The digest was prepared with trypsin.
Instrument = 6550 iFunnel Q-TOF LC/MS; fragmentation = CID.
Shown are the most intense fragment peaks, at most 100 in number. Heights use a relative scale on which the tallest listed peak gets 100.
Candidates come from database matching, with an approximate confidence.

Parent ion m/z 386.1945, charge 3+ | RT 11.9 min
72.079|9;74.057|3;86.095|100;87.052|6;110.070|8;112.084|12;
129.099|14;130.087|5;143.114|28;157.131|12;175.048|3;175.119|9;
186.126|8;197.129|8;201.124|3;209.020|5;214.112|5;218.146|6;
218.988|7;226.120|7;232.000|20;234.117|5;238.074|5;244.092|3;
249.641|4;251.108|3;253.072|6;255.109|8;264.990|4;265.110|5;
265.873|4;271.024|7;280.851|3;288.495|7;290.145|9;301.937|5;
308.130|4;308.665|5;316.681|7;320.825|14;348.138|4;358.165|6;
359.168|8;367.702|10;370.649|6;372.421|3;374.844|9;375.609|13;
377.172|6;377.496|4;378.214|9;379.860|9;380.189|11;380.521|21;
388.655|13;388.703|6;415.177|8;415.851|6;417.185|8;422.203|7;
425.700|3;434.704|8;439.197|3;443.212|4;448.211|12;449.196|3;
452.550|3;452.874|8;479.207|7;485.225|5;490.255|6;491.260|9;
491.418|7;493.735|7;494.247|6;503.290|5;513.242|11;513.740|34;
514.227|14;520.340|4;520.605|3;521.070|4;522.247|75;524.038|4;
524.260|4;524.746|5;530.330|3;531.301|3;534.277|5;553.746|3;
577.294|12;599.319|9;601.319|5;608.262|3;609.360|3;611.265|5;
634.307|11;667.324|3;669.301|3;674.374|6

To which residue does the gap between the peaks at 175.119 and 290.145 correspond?
The observed gap, 115.026, agrees with the residue mass of aspartate (D), 115.027.

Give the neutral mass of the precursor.
1155.562 Da, obtained as 3 × (m/z − 1.00728).

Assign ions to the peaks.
{"86.10": "Imm-L/I", "110.07": "Imm-H", "175.12": "y1", "290.15": "y2", "359.17": "y3-H2O", "380.19": "parent-H2O+++", "380.52": "parent-NH3+++", "443.21": "y8++", "485.23": "y9-NH3++", "493.74": "y9++", "513.24": "y10-H2O++", "522.25": "y10++", "577.29": "y5"}

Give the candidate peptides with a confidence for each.
1. IGTNHGSLSDR 0.99